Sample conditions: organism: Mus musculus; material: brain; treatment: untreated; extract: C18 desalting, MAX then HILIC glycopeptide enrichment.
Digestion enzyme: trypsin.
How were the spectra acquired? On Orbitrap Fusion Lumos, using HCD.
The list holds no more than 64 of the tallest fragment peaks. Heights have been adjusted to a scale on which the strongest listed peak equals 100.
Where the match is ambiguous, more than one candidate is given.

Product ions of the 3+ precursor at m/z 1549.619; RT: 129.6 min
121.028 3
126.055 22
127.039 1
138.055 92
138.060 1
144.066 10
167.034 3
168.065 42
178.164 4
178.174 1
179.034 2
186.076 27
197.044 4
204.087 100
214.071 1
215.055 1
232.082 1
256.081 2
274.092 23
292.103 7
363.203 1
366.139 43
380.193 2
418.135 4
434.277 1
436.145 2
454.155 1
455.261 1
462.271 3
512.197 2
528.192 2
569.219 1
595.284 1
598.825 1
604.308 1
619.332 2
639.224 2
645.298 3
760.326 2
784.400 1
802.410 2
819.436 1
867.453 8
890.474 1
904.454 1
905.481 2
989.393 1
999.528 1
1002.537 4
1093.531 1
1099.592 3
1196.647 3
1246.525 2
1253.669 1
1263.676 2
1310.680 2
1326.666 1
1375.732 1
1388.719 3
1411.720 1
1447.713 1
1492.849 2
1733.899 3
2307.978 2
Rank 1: no peptide assigned
Precursor neutral mass: 4645.835 Da